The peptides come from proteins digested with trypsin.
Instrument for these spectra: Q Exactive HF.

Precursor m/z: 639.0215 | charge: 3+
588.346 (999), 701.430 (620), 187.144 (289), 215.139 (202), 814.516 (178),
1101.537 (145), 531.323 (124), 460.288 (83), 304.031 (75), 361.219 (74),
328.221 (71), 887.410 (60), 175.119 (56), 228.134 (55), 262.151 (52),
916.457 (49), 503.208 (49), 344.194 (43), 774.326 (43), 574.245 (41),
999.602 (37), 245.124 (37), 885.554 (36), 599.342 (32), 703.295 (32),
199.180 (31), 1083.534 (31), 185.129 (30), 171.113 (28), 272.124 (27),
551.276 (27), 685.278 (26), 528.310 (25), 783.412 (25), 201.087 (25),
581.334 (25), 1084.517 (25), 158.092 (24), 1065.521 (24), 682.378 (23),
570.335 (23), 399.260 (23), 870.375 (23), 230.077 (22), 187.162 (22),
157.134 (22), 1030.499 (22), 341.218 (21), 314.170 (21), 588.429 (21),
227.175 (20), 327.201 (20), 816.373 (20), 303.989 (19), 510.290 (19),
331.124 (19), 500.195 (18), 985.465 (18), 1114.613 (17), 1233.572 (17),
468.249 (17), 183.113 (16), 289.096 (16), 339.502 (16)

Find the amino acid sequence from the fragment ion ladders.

The precursor at m/z 639.0215, charge 3+, has a neutral mass of 1914.043 Da.

From a start of water plus a proton (19.018), the y ions read from the C-terminal end:
y1 175.119: +156.101 = R
y2 262.151: +87.032 = S
y3 361.219: +99.068 = V
y4 460.288: +99.069 = V
y5 531.323: +71.035 = A
y6 588.346: +57.023 = G
y7 701.430: +113.084 = L/I
y8 814.516: +113.086 = L/I
y9 885.554: +71.038 = A
y10 999.602: +114.048 = N
y11 1114.613: +115.011 = D
Between the last y ion and the whole peptide (MH+): 800.44 = a gap, not read here

b series (read from the N-terminus; start 1.007, a proton):
b2 215.139: +214.132 = maybe L/I + T; order not shown
b3 328.221: +113.082 = L/I
b4 399.260: +71.039 = A
b5 528.310: +129.050 = E
b6 599.342: +71.032 = A
b? 916.457: +317.115 = maybe M + W; order not shown
b? 1030.499: +114.042 = N
b? 1101.537: +71.038 = A

Across the two ladders, b 599.342 to the complement of y 1114.613: 202.10 = tentatively T + T

Putting the steps together: [214.132]LAEA[202.10]DNALLGAVVSR. This is not a full sequence. Mass does not tell L from I, so L stands for either.

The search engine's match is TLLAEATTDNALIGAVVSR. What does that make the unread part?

214.132: TL, 214.132 by calculation
202.10: TT, 202.095 by calculation
The peptide's calculated mass is 1914.042 Da.

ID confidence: 99%
Peak labels: y6 at 588.35, y7 at 701.43, a2 at 187.14, b2 at 215.14, y8 at 814.52, b11 at 1101.54, y5 at 531.32, y4 at 460.29, y3 at 361.22, b3 at 328.22, y1 at 175.12, int. GAV at 228.13, y2 at 262.15, b9 at 916.46, y3-NH3 at 344.19, y10 at 999.60, y2-NH3 at 245.12, y9 at 885.55, b6 at 599.34, int. LL-CO at 199.18, b11-H2O at 1083.53, int. LA at 185.13, int. IG at 171.11, int. AEA at 272.12, b5 at 528.31, b8-H2O at 783.41, int. AE at 201.09, b6-H2O at 581.33, b11-NH3 at 1084.52, y1-NH3 at 158.09, b7-H2O at 682.38, y6-H2O at 570.34, b4 at 399.26, int. DN at 230.08, int. LA-CO at 157.13, b10 at 1030.50, int. IGAV at 341.22, int. LAE at 314.17, int. LL at 227.18, int. GAVV at 327.20, b5-H2O at 510.29, int. TDN at 331.12, y11 at 1114.61